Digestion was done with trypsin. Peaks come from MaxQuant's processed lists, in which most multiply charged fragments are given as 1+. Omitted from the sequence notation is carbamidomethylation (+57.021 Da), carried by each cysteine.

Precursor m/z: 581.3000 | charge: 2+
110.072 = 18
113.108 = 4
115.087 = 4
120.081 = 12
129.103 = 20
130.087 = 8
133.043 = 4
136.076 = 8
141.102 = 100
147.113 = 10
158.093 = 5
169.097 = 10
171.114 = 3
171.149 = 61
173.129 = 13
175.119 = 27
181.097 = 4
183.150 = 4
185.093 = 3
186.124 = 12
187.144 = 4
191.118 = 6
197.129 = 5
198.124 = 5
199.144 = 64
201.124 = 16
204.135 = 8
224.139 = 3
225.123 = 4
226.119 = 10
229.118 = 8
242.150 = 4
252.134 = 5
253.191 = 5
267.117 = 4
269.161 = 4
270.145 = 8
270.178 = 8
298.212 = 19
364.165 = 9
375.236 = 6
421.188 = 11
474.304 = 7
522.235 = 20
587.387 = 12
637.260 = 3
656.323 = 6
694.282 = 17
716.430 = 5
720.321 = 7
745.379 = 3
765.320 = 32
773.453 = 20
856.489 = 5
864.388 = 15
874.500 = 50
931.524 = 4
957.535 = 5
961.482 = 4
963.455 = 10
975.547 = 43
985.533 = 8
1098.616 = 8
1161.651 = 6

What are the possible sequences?
1. VVVVAGDTGCGK, confident

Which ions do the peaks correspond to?
147.113 is y1; 204.135 is y2; 364.165 is y3; 421.188 is y4; 522.235 is y5; 637.260 is y6; 694.282 is y7; 765.320 is y8; 864.388 is y9; 963.455 is y10; 199.144 is b2; 298.212 is b3; 129.103 is y1-H2O; 130.087 is y1-NH3; 186.124 is y2-H2O; 171.149 is a2; 133.043 is Imm-C(cam)

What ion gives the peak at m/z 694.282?
That's y7 at m/z 694.282, in other words the last 7 residues (GDTGCGK), charge 1+.

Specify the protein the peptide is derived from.
SFRICE_002238 (SFRICE_002238, A0A2H1VVT9, Spodoptera frugiperda), residues 194 to 205 (shared; other genes: 3).

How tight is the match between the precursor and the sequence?
The m/z calculates to 581.3003, so the error is -0.4 ppm.